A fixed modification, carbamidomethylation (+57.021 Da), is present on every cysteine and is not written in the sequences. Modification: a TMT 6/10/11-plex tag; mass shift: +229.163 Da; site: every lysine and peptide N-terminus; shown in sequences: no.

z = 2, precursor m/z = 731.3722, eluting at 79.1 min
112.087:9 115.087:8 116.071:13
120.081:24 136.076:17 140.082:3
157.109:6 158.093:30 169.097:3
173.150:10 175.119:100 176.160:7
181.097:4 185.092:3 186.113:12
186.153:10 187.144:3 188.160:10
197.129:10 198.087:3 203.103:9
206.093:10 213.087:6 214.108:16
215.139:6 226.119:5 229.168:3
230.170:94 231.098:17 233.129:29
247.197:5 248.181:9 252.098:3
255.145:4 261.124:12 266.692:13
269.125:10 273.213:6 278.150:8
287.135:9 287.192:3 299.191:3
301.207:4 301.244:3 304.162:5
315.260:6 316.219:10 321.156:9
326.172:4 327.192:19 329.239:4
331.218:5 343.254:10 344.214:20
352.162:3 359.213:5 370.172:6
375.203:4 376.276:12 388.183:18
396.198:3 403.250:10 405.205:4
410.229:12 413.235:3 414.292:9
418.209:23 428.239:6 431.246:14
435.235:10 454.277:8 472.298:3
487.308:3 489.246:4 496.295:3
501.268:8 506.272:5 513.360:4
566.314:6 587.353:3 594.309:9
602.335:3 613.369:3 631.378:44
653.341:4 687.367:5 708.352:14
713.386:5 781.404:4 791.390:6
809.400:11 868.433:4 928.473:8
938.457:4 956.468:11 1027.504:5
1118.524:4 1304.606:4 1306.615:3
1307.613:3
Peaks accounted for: imm(R-NH3) at 112.087, imm(F) at 120.081, imm(Y) at 136.076, y1-H2O at 157.109, y1-NH3 at 158.093, y1 at 175.119, cleaved tag at 230.170, a1 at 316.219, y2-NH3 at 321.156, b1 at 344.214, a2 at 403.250, b2-H2O at 413.235, y3-NH3 at 418.209, b2 at 431.246, y3 at 435.235, y4-NH3 at 489.246, y4 at 506.272, a3 at 566.314, b3 at 594.309, y5 at 653.341, b4 at 708.352, a5 at 781.404, b5-H2O at 791.390, b5 at 809.400, y7 at 868.433, a6 at 928.473, b6-H2O at 938.457, b6 at 956.468, b7 at 1027.504, y9 at 1118.524
Proposed sequence: NSYNTFAPYR (confidence 0.99)
Modified residues: only the fixed ones; Formula: C64[13C]4H97N16[15N]O19; Calculated monoisotopic mass: 1460.7251 Da; Mass error: +3.2 ppm; Intensity explained: 47%; Backbone bonds with an ion: 8 of 9; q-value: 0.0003; Protein's organism: Emiliania huxleyi; Neutral mass: 1460.730 Da; Order taken from the database: P8-Y9

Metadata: Material from Emiliania huxleyi was analysed. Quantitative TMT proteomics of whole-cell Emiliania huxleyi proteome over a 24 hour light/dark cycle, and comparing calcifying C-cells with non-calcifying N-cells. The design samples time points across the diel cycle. Digestion protease: trypsin. The spectra come from Q Exactive HF, and fragmentation was by HCD.